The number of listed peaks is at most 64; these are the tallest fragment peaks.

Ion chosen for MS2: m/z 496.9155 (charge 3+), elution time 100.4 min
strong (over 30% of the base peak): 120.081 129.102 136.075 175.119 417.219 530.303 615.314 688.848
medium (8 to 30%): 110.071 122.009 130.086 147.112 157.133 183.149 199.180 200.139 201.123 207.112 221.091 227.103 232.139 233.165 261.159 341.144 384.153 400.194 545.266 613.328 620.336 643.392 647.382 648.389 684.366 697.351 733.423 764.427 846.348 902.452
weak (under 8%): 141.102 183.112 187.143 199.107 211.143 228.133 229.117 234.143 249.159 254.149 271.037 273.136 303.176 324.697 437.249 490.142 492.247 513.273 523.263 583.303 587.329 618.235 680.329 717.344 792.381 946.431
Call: DLKPENC(+45.99)LLNQR (secure, 99%)
Mods: methylthio (MMTS) blocking on C7 | Elemental formula: C61H105N19O20S2 | Theoretical neutral mass: 1487.7225 Da | Intensity explained: 30% | Bond coverage: 8 of 11 | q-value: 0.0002 | From protein: Serine/threonine-protein kinase YPK3 (YPK3, P38070) | Protein positions: 277-288 | Taxon: Saccharomyces cerevisiae | Order not shown by the fragments: D1-L2, K3-E5
Fragment assignments: 175.12 [y1]; 303.18 [y2]; 417.22 [y3]; 530.30 [y4]; 643.39 [y5]; 792.38 [y6]; 229.12 [b2]; 583.30 [b5]; 697.35 [b6]; 846.35 [b7]; 400.19 [y3-NH3]; 513.27 [y4-NH3]; 680.33 [b6-NH3]; 201.12 [a2]; 341.14 [int(PEN)]; 490.14 [int(PENC(+45.99))]

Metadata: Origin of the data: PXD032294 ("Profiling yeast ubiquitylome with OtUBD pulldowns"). The analysed material came from Saccharomyces cerevisiae. Recorded for this sample: material: whole cell lysate, affinity pulldown eluate; medium: YPD; time: mid-exponential phase. enzyme=trypsin. The instrument used was Q Exactive.